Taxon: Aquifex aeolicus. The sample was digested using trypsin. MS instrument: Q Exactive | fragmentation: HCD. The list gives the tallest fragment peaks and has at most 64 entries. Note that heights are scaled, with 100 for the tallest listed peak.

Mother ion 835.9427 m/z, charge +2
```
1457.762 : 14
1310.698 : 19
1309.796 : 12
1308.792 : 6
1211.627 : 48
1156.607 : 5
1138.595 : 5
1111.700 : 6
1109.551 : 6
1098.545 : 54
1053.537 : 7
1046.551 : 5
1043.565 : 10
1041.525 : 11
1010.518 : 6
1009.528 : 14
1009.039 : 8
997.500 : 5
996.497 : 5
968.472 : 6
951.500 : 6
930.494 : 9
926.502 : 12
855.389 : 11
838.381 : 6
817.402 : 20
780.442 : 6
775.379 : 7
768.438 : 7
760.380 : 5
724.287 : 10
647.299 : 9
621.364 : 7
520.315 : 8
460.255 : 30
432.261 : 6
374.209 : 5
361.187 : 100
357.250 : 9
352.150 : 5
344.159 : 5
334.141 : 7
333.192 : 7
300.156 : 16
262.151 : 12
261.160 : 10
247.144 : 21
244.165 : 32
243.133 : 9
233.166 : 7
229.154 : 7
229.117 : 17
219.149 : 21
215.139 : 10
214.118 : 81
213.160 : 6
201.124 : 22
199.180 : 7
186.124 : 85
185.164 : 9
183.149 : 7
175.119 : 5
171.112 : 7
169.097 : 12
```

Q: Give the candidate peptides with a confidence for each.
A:
1. NVFVIGDSAFTYLPK	99%

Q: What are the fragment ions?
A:
* 361.187 = b3
* 186.124 = a2
* 214.118 = b2
* 1098.545 = y10
* 1211.627 = y11
* 244.165 = y2
* 460.255 = b4
* 247.144 = internal VF
* 219.149 = internal VF-CO
* 1310.698 = y12
* 1457.762 = y13
* 926.502 = y8
* 1041.525 = y9
* 357.250 = y3
* 185.164 = internal VI-CO
* 520.315 = y4
* 621.364 = y5
* 333.192 = a3
* 171.112 = internal IG
* 213.160 = internal VI
* 432.261 = a4
* 344.159 = b3-NH3
* 374.209 = internal YLP

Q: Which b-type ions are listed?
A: b2, b3 and b4.